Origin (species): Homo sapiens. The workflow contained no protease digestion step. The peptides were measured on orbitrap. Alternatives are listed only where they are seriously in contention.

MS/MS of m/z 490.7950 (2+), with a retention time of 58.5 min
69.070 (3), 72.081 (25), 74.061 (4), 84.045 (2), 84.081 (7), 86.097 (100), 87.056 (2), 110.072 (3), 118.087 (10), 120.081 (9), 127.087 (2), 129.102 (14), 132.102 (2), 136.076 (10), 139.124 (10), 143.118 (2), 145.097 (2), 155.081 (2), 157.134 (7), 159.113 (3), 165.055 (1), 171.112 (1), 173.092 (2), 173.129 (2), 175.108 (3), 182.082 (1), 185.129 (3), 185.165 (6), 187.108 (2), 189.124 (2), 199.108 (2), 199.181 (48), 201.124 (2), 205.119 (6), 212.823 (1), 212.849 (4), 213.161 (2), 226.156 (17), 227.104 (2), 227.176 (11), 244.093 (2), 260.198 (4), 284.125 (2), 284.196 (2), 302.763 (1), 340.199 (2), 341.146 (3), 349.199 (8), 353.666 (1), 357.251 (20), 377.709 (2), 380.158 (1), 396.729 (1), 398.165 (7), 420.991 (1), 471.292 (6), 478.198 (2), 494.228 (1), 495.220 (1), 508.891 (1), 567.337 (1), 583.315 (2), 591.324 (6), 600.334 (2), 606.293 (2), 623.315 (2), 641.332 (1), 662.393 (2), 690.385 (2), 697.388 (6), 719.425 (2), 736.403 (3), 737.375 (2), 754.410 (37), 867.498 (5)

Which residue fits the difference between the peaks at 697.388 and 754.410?
The match is glycine (G): gap 57.022, residue mass 57.021.

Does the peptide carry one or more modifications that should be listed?
No, none to report.

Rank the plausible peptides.
ILGPENPKI (prob. 99%)

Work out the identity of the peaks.
86.097  imm. L/I
199.181  a2+
754.410  y7+
357.251  y3+
226.156  internal PK
227.176  b2+
349.199  y6++
398.165  internal GPEN
84.081  imm. K-NH3
471.292  y4+
697.388  y6+
867.498  y8+
260.198  y2+
341.146  internal PEN
736.403  y7-H2O+
143.118  internal LG-CO
284.125  internal GPE
127.087  internal GP-CO
132.102  y1+
155.081  internal GP
84.045  imm. E-H2O
284.196  b3+
583.315  y5-NH3+
600.334  y5+
377.709  y7++
340.199  internal NPK
244.093  internal EN
227.104  internal PE
199.108  internal PE-CO
87.056  imm. N
171.112  internal LG

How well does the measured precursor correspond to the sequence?
The calculated m/z comes out at 490.7924, for an error of +5.3 ppm.

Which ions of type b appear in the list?
b2 and b3.

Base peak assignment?
For m/z 86.097, the assignment is imm. L/I: the immonium ion of leucine or isoleucine.